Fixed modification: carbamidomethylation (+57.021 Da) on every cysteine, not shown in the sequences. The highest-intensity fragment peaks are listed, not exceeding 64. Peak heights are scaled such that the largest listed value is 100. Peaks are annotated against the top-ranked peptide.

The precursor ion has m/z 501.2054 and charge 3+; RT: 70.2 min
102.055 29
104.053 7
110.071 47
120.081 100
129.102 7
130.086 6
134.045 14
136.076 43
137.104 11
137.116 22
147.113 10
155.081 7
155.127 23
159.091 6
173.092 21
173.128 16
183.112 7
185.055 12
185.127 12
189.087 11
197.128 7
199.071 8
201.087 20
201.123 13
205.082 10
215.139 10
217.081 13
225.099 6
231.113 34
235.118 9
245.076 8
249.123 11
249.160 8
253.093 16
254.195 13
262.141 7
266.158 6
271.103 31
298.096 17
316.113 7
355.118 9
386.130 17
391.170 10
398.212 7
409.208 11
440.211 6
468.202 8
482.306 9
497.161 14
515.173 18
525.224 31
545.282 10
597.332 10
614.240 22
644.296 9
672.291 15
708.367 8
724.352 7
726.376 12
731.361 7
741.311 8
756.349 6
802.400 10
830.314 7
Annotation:
mz,ion
134.045,y1
271.103,y2
386.130,y3
515.173,y4
614.240,y5
830.314,y7
298.096,b2
355.118,b3
468.202,b4
525.224,b5
672.291,b6
253.093,y2-H2O
497.161,y4-H2O
741.311,b7-H2O
644.296,a6
189.087,int. SE-CO
199.071,int. SE-H2O
217.081,int. SE
245.076,int. ED
102.055,imm E
110.071,imm H
120.081,imm F
Potential peptides:
1. HCGLGFSEVEDHD - 99%
PTMs: only the fixed ones
Elemental formula: C62H88N18O24S
Mass error: +0.3 ppm
Matched intensity: 48%
Backbone bonds with an ion: 10 of 12
From protein: Small acidic protein (SMAP, O00193)
Measured neutral mass: 1500.594 Da

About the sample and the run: Source species: Homo sapiens. Ion dissociation was performed by HCD.